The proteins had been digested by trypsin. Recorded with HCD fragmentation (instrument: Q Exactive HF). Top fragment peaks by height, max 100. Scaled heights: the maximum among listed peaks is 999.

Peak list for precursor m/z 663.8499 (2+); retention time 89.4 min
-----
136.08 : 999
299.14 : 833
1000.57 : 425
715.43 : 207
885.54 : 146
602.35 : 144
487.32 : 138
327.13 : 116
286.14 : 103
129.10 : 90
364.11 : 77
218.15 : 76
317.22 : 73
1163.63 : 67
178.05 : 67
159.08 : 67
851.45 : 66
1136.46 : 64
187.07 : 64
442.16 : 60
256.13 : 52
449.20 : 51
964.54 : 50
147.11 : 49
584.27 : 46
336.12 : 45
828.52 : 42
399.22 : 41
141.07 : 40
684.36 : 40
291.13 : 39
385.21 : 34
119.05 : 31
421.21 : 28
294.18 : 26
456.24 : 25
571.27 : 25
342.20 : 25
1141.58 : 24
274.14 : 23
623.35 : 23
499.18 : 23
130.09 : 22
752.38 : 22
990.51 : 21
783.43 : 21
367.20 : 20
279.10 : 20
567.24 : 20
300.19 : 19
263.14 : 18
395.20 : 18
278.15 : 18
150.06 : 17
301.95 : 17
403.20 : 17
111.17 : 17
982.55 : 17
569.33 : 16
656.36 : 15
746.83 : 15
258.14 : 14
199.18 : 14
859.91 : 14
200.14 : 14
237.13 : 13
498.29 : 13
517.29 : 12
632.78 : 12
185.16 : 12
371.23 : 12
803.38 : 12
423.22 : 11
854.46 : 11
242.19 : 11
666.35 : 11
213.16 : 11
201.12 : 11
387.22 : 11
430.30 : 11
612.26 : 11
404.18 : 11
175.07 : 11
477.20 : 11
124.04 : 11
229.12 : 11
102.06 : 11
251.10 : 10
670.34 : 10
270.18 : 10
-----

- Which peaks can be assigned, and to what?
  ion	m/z
y1 +K	147.11
y2 +A	218.15
y3 +V	317.22
y4 +L	430.30
y5 +G	487.32
y6 +D	602.35
y7 +I	715.43
y8 +L	828.52
y9 +G	885.54
y10 +N(+0.98)	1000.57
y11 +Y	1163.63
b2 +YY	327.13
b3 +N(+0.98)	442.16
b4 +G	499.18
b5 +L	612.26
y1-H2O	129.10
y1-NH3	130.09
y2-H2O	200.14
y2-NH3	201.12
y3-NH3	300.19
y10-H2O	982.55
a2	299.14
a5	584.27
int(LV-CO)	185.16
int(LV)	213.16
int(ID)	229.12
int(YN(+0.98)-CO)	251.10
int(GLV)	270.18
int(YN(+0.98))	279.10
int(N(+0.98)GL)	286.14
int(YN(+0.98)G)	336.12
int(LID)	342.20
int(DGLV)	385.21
int(N(+0.98)GLI)	399.22
int(YN(+0.98)GL)	449.20
imm. Y	136.08

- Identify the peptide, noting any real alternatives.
  YYN(+0.98)GLIDGLVAK
P(correct): 99%
Lower-ranked matches: none

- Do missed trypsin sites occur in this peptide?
  No missed cleavages.

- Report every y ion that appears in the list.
  y1, y2, y3, y4, y5, y6, y7, y8, y9, y10 and y11.

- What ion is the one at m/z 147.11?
  m/z 147.11 is due to y1, that is, the last residue (K), charge 1+.

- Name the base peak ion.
  The peak at m/z 136.08 is the ion imm. Y, which here means the immonium ion of tyrosine.